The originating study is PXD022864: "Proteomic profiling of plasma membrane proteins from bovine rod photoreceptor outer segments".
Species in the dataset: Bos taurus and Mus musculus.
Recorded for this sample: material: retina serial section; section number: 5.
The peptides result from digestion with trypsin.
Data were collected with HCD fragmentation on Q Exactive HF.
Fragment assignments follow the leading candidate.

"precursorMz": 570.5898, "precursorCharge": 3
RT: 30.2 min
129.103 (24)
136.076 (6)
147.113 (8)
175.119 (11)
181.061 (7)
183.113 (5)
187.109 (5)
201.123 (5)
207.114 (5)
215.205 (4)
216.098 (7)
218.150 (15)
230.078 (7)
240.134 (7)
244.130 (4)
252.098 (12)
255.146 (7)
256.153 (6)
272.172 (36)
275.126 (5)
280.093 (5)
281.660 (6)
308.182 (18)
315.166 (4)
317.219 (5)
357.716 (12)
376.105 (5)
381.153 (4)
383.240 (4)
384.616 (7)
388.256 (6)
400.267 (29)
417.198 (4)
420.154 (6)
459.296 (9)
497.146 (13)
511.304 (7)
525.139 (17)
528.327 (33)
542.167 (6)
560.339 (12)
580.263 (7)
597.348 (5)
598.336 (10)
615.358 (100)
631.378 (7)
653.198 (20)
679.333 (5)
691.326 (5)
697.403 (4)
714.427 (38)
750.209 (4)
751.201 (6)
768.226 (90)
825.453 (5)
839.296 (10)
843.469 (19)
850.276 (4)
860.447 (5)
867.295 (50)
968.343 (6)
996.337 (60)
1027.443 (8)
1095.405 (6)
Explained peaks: 175.119: y1 +R; 272.172: y2 +P; 400.267: y3 +K; 528.327: y4 +Q; 615.358: y5 +S; 308.182: y5++; 714.427: y6 +V; 357.716: y6++; 843.469: y7 +E; 525.139: b4; 653.198: b5 +Q; 768.226: b6 +D; 384.616: b6++; 867.295: b7 +V; 996.337: b8 +E; 1095.405: b9 +V; 255.146: y2-NH3; 383.240: y3-NH3; 511.304: y4-NH3; 256.153: y4-NH3++; 597.348: y5-H2O; 598.336: y5-NH3; 697.403: y6-NH3; 825.453: y7-H2O; 750.209: b6-H2O; 751.201: b6-NH3; 376.105: b6-NH3++; 850.276: b7-NH3; 497.146: a4; 839.296: a7; 968.343: a8; 187.109: int. VS; 216.098: int. SQ; 315.166: int. VSQ; 381.153: int. DHQ
Best candidate: C[Pyro-carbamidomethyl]EDHQDVEVSQKPR
Estimated probability: 0.70